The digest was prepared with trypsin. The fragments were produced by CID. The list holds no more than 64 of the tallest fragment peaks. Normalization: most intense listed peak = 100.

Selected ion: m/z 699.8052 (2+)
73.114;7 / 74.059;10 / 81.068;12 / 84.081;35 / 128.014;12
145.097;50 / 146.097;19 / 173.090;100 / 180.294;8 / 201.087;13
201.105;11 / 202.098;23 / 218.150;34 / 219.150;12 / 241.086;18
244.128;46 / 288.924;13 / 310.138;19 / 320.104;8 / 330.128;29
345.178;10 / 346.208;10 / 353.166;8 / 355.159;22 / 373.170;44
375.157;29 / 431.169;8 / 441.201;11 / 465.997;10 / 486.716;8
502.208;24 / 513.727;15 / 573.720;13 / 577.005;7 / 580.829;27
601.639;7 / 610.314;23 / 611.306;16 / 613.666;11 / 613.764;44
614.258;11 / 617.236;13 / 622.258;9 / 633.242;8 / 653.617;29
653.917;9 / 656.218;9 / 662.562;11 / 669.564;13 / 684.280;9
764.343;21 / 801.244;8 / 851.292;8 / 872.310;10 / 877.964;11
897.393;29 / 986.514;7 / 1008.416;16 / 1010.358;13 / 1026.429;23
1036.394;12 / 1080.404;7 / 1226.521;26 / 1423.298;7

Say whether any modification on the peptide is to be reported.
No, none to report.

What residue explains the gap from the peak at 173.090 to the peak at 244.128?
A gap of 71.038 fits alanine (A), residue mass 71.037.

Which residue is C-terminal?
K, that is, lysine.

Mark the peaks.
y2 218.150, y4 346.208, y6 610.314, y9 897.393, y10 1026.429, y10(2+) 513.727, y12 1226.521, y12(2+) 613.764, b2 173.090, b3 244.128, b4 373.170, b5 502.208, b6 617.236, y8-18 764.343, y10-18 1008.416, b4-18 355.159, b9-18 872.310, a1 74.059, a2 145.097, a4 345.178, internal AE 201.087, internal AEE 330.128, immonium K-17 84.081

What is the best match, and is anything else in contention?
1. TAAEEDGDTYGAAK | 0.99

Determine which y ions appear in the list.
y2, y4, y6, y9, y10 and y12.